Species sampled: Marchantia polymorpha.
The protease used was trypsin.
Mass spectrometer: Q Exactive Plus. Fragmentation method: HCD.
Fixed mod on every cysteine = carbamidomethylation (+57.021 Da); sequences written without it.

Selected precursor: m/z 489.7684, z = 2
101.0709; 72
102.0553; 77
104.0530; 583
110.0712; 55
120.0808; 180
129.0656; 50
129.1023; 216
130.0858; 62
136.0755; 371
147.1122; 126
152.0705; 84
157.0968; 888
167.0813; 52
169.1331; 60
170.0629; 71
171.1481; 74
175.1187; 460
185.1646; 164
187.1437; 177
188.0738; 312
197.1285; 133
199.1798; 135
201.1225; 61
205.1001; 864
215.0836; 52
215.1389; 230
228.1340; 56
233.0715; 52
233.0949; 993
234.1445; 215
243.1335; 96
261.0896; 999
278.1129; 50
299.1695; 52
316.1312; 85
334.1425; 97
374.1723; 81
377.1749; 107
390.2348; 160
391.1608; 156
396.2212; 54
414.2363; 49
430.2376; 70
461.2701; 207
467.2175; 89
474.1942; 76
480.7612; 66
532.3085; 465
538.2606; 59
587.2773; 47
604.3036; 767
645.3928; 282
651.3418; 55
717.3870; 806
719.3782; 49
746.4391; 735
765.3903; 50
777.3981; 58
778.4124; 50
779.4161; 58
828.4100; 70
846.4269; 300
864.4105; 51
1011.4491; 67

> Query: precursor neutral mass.
Result 977.522 Da; calc: (m/z − 1.00728) × 2.

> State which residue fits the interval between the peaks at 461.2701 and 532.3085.
Gap of 71.0384 observed, consistent with residue mass 71.0371 for alanine (A).

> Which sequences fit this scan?
TMTLAAGVSK (0.99)

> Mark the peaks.
104.0530: immonium M
129.1023: y1-H2O
130.0858: y1-NH3
147.1122: y1
205.1001: a2
215.0836: b2-H2O
228.1340: int(AGV)
233.0949: b2
234.1445: y2
299.1695: int(AAGV)
316.1312: b3-H2O
334.1425: b3
390.2348: y4
430.2376: y9-H2O(2+)
461.2701: y5
480.7612: p-H2O(2+)
532.3085: y6
645.3928: y7
746.4391: y8

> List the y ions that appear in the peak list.
y1, y2, y4, y5, y6, y7 and y8.

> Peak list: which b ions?
b2 and b3.

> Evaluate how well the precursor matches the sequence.
Referenced to the computed m/z of 489.7681, the error is +0.7 ppm.